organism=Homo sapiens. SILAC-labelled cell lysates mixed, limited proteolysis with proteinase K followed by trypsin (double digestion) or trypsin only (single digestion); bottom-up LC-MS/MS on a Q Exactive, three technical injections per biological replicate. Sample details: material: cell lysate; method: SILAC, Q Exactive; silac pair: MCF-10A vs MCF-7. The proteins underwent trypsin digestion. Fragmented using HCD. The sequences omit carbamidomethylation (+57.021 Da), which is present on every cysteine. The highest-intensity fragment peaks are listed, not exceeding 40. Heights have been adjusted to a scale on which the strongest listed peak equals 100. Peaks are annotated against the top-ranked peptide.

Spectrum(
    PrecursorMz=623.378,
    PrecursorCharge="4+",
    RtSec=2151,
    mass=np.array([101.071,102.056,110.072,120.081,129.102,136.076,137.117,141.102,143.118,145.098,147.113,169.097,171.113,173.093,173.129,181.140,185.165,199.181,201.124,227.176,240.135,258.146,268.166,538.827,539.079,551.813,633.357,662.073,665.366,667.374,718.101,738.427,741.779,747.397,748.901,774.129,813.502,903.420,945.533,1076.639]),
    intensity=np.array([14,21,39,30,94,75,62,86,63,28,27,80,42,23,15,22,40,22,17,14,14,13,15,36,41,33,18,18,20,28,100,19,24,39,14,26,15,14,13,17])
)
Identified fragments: 147.113 (y1); 633.357 (y5); 747.397 (y6); 945.533 (y8); 662.073 (y17³⁺); 1076.639 (y19²⁺); 718.101 (y19³⁺); 741.779 (y20³⁺); 774.129 (y21³⁺); 171.113 (b2); 268.166 (b3); 129.102 (y1-H2O); 258.146 (y2-H2O); 143.118 (a2); 240.135 (internal-APA); 101.071 (imm. Q); 102.056 (imm. E); 120.081 (imm. F)
Plausible peptides: {"VAPAPAVVKKQEAKKVVNPLFEK": "90%"}
Molecular formula: C116H196N30O30
Calculated mass: 2489.4734 Da
Share of listed intensity explained: 44%
Bond coverage: 8 of 22
Protein: Large ribosomal subunit protein eL8 (RPL7A, P62424)
Species: Homo sapiens
Measured neutral mass: 2489.483 Da
Stretches of unproven order: V1-A2, P5-A6, V7-K15, P19-E22